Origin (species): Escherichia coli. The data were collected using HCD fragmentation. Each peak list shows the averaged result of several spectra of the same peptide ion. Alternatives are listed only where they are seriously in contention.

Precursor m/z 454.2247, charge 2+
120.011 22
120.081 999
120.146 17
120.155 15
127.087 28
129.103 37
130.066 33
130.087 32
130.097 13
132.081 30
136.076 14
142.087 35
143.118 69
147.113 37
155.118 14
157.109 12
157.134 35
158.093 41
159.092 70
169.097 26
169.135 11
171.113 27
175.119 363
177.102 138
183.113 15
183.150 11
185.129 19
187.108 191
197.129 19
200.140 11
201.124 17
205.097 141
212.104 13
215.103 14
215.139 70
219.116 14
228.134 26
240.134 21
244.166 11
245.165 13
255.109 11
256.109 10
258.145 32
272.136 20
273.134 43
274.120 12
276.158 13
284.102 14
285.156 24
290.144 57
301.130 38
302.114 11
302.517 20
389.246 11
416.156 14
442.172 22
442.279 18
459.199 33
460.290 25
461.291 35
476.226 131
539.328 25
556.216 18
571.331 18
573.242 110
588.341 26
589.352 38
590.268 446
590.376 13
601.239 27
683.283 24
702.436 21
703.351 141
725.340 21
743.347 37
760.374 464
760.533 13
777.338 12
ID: FGINWDR, high
Calculated monoisotopic mass: 906.4348 Da
Share of listed intensity explained: 73%
Bond coverage: 6 of 6
From protein: Proline--tRNA ligase (proS, P16659)
Residues: 371-377
Order not shown by the fragments: none
Annotated peaks:
- 120.081: Imm-F
- 143.118: int. GI-CO
- 157.109: y1-H2O
- 158.093: y1-NH3
- 159.092: Imm-W
- 171.113: int. GI
- 175.119: y1
- 177.102: a2
- 200.140: int. IN-CO
- 205.097: b2
- 228.134: int. IN
- 272.136: y2-H2O
- 273.134: int. NW-CO
- 274.120: int. WD-CO
- 285.156: int. GIN
- 290.144: y2
- 301.130: int. NW
- 302.114: int. WD
- 416.156: int. NWD
- 459.199: y3-NH3
- 476.226: y3
- 573.242: y4-NH3
- 590.268: y4
- 703.351: y5
- 743.347: y6-NH3
- 760.374: y6